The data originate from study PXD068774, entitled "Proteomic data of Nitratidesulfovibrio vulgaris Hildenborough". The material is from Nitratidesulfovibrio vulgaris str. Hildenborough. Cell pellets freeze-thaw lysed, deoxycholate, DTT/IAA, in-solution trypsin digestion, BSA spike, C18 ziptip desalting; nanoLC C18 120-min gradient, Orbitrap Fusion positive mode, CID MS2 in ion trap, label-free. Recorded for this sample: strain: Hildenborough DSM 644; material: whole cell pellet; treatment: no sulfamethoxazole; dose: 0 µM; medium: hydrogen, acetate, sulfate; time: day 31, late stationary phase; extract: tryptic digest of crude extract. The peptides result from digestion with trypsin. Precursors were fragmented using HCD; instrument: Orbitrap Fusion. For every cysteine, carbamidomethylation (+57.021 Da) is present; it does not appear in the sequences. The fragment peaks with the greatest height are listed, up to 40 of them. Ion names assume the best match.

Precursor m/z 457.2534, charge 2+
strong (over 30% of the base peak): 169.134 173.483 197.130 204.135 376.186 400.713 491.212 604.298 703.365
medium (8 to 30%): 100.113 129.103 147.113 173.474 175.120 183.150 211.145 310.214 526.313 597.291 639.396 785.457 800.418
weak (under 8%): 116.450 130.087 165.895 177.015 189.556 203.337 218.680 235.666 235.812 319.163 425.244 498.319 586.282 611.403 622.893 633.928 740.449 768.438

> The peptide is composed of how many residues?
9 residues long.

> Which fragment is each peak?
mz,ion
147.11,y1 +K
204.14,y2 +G
319.16,y3 +N(deam)
376.19,y4 +G
491.21,y5 +D
604.30,y6 +L
703.37,y7 +V
800.42,y8 +P
400.71,y8^2+
211.15,b2 +LP
310.21,b3 +V
129.10,y1-H2O
130.09,y1-NH3
586.28,y6-H2O
183.15,a2
169.13,int. PV-CO
197.13,int. PV
425.24,int. PVLD
597.29,int. PVLDGN(deam)

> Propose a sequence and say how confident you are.
LPVLDGN(deam)GK
Confidence in the match: 99%

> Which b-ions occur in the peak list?
b2 and b3.

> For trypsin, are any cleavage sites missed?
No missed sites.

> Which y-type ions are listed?
y1, y2, y3, y4, y5, y6, y7 and y8.